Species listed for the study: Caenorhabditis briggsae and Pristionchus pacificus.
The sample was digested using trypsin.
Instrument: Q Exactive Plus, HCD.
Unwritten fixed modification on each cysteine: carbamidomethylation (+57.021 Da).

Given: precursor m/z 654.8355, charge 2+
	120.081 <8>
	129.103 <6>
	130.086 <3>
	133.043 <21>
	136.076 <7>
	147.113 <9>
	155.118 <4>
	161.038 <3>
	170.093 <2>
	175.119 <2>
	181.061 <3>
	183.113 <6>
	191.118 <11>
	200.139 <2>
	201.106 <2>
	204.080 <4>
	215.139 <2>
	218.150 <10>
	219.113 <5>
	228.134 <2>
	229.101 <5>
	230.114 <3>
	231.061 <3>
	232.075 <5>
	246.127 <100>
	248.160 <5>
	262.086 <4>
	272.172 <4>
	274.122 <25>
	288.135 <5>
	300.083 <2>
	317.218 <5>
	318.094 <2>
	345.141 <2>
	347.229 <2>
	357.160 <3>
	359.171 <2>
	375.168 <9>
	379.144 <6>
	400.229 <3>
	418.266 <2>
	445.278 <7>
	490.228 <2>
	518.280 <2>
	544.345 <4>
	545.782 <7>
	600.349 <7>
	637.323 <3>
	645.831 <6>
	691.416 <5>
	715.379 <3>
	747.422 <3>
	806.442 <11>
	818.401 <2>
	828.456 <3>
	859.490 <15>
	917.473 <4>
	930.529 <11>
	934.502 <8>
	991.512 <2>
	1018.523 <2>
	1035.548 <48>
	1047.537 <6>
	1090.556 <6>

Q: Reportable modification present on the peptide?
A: Modifications to report: none.

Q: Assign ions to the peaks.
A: 120.08 is immonium F; 129.10 is y1-H2O; 130.09 is y1-NH3; 133.04 is a1; 147.11 is y1; 200.14 is y2-H2O; 215.14 is internal IT; 218.15 is y2; 228.13 is internal VQ; 230.11 is internal TQ; 246.13 is a2; 274.12 is b2; 317.22 is y3; 345.14 is internal TQD; 357.16 is b3-H2O; 375.17 is b3; 445.28 is y4; 490.23 is internal QDFV; 518.28 is y9++; 544.35 is y5; 645.83 is precursor-H2O++; 691.42 is y6; 806.44 is y7; 917.47 is y8-NH3; 934.50 is y8; 1018.52 is y9-NH3; 1035.55 is y9

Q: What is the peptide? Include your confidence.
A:
1. CITQDFVQVAK (0.99)

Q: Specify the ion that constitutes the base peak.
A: You are looking at a2 at m/z 246.127, which corresponds to the first 2 residues (CI), charge 1+, minus CO.

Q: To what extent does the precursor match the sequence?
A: By calculation the m/z is 654.8345, which means an error of +1.6 ppm.

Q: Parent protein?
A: RNA helicase (WBGene00100404, A0A2A6BNM1, Pristionchus pacificus), residues 609 to 619.